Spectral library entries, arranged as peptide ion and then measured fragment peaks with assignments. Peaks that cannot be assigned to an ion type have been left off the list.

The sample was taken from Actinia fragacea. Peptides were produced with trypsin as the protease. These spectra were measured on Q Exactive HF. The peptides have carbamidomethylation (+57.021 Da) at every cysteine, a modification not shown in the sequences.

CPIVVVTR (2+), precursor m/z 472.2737
573.370|1.00 "y5"
474.302|0.70 "y4"
686.454|0.66 "y6"
371.174|0.50 "b3"
133.043|0.28 "a1"
175.119|0.24 "y1"
783.507|0.23 "y7"
463.267|0.23 "prec-18(2+)"
375.234|0.22 "y3"
392.257|0.18 "y7(2+)"
230.095|0.10 "a2"
258.090|0.09 "b2"
240.080|0.09 "b2-18"
310.212|0.06 "PIV internal"
259.138|0.06 "y2-17"
158.092|0.06 "y1-17"
276.167|0.06 "y2"
358.208|0.05 "y3-17"
470.241|0.05 "b4"
Match confidence: 99%

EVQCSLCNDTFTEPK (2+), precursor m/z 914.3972
244.165|1.00 "y2"
1111.472|0.78 "y9"
339.165|0.67 "b3-18"
101.071|0.61 "immonium Q"
129.102|0.49 "y1-18"
201.123|0.45 "a2"
791.335|0.40 "y13-18(2+)"
1472.624|0.36 "y12 iso1"
1311.580|0.36 "y11"
211.108|0.34 "b2-18"
1471.617|0.31 "y12"
951.441|0.28 "y8"
355.197|0.28 "y3-18"
1225.556|0.27 "y10 iso1"
1224.554|0.25 "y10"
357.177|0.22 "b3"
474.255|0.22 "y4"
147.113|0.22 "y1"
722.369|0.18 "y6"
226.155|0.17 "y2-18"
229.118|0.17 "b2"
837.401|0.13 "y7"
621.323|0.12 "y5"
1582.655|0.09 "y13-17"
133.043|0.08 "immonium C(cam)"
390.108|0.08 "CND internal"
102.055|0.07 "a1"
Match confidence: 99%

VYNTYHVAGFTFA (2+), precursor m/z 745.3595
120.081|1.00 "immonium F"
237.122|0.31 "y2"
235.143|0.25 "a2"
136.075|0.24 "immonium Y"
221.128|0.18 "FT-28 internal"
778.349|0.18 "b6"
1235.579|0.18 "b11-18"
877.419|0.17 "b7"
1152.544|0.11 "b10"
249.122|0.11 "FT internal"
263.138|0.10 "b2"
1005.476|0.10 "b9"
948.453|0.09 "b8"
1253.594|0.07 "b11"
750.357|0.05 "a6"
516.219|0.04 "NTYH internal"
849.426|0.04 "y8"
1124.546|0.04 "a10"
1209.564|0.04 "y11-18"
859.409|0.04 "b7-18"
377.181|0.03 "b3"
110.071|0.03 "immonium H"
613.303|0.03 "y6"
338.170|0.02 "y3"
306.144|0.02 "GFT internal"
278.112|0.02 "YN internal"
288.133|0.02 "GFT-18 internal"
402.176|0.02 "TYH internal"
460.218|0.02 "b4-18"
231.113|0.02 "FT-18 internal"
501.244|0.02 "TYHV internal"
205.096|0.02 "GF internal"
308.172|0.02 "HVA internal"
478.226|0.02 "b4"
177.102|0.01 "GF-28 internal"
216.098|0.01 "NT internal"
400.199|0.01 "YHV internal"
761.329|0.01 "b6-17"
1225.591|0.01 "a11"
359.170|0.01 "b3-18"
641.294|0.01 "b5"
930.442|0.01 "b8-18"
568.263|0.01 "b10-17(2+)"
931.433|0.01 "b8-17"
365.192|0.01 "HVAG internal"
Match confidence: 99%

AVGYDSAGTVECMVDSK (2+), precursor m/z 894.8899
1125.489|1.00 "y10"
143.118|0.74 "a2"
868.352|0.58 "y7"
171.112|0.58 "b2"
1398.588|0.55 "y13"
1283.558|0.55 "y12"
228.134|0.46 "b3"
136.075|0.43 "immonium Y"
193.097|0.41 "GY-28 internal"
967.421|0.38 "y8"
349.172|0.38 "y3"
1196.526|0.33 "y11"
1068.461|0.28 "y9"
739.306|0.23 "y6"
1618.661|0.22 "y15"
234.145|0.22 "y2"
221.092|0.21 "GY internal"
336.118|0.21 "GYD internal"
579.280|0.19 "y5"
448.240|0.19 "y4"
1380.575|0.14 "y13-18"
129.102|0.14 "y1-18"
506.225|0.13 "b5"
1107.478|0.13 "y10-18"
147.113|0.13 "y1"
130.086|0.11 "y1-17"
850.336|0.10 "y7-18"
389.148|0.08 "VEC internal"
279.097|0.08 "YD internal"
435.185|0.07 "VGYD internal"
Match confidence: 99%

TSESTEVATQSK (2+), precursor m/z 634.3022
950.473|1.00 "y9"
189.087|0.91 "b2"
171.076|0.79 "b2-18"
463.251|0.73 "y4"
534.286|0.61 "y5"
863.441|0.57 "y8"
1079.509|0.54 "y10"
161.092|0.52 "a2"
234.144|0.41 "y2"
345.175|0.35 "y3-17"
300.117|0.26 "b3-18"
101.071|0.26 "immonium Q"
Match confidence: 99%